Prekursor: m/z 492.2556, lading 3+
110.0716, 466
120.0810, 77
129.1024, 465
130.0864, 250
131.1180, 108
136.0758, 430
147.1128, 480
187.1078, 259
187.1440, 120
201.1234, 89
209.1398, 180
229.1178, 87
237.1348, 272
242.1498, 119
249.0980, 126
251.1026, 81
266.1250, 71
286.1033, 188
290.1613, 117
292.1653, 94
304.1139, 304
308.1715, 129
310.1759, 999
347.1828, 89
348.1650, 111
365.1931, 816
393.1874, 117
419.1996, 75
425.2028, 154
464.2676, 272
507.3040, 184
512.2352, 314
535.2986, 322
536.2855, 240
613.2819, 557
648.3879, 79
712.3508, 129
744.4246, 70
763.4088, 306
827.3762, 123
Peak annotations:
y1: 147.1128
y2: 310.1759
y3: 425.2028
y4: 512.2352
y5: 613.2819
y6: 712.3508
y7: 827.3762
b3: 365.1931
b5: 535.2986
b6: 648.3879
b7: 763.4088
y1-H2O: 129.1024
y1-NH3: 130.0864
y2-H2O: 292.1653
b3-H2O: 347.1828
b3-NH3: 348.1650
a5: 507.3040
int. VT: 201.1234
int. HV-CO: 209.1398
int. LD: 229.1178
int. HV: 237.1348
int. QH: 266.1250
int. TSD-H2O: 286.1033
int. TSD: 304.1139
int. HVA: 308.1715
imm(H): 110.0716
imm(Y): 136.0758
Interpretation: VQHVALDVTSDYK, 99%
PTMs: none
Theoretical neutral mass: 1473.7464 Da
Intensity explained: 81%
Bond coverage: 9 of 12
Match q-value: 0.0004

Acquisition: The study's record names Spodoptera frugiperda and Trichoplusia ni. Recorded for this sample: strain: Sf21; material: cells; extract: tryptic peptides, high pH reversed-phase prefractionated; method: MaxQuant Andromeda peak list, HCD FTMS. The proteins underwent trypsin digestion. Multiply charged fragments may be listed at their singly charged m/z, since the data were charge-deconvoluted.